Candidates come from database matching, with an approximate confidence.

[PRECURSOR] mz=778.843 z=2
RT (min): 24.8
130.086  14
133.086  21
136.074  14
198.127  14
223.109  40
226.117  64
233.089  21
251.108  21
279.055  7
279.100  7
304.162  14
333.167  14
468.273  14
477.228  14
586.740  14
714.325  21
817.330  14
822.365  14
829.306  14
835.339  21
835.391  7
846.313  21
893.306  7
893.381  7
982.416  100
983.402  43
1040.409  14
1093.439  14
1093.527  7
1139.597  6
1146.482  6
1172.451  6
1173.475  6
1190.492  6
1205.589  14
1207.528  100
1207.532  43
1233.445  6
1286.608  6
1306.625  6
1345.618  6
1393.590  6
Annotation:
| m/z | ion |
|---|---|
| 130.09 | y1-NH3 |
| 136.07 | imm. Y |
| 223.11 | a2 |
| 226.12 | internal PQ |
| 233.09 | b2-H2O |
| 477.23 | y4 |
| 817.33 | y7-H2O |
| 835.34 | y7 |
| 982.42 | y8 |
| 1093.44 | y9-NH3 |
| 1190.49 | y10-NH3 |
| 1207.53 | y10 |
Peptide call: YSVPQFENDDNTK
Conf.: strong
Molecular formula: C67H97N17O26 | Calculated mass: 1555.6791 Da | Intensity explained: 52% | Bond coverage: 4 of 12 | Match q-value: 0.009 | Stretches of unproven order: Y1-V3, P4-Q5, E7-D9, D10-K13

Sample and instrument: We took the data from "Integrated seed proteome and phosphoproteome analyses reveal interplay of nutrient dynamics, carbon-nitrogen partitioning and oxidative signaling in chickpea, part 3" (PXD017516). Source organism: Cicer arietinum. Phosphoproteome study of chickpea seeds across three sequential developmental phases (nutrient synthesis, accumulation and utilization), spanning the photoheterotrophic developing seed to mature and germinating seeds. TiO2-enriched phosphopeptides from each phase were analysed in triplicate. Conditions of this sample: material: seed; extract: TiO2 phosphopeptide enrichment. Proteolysis was carried out with trypsin. Run on TripleTOF 6600.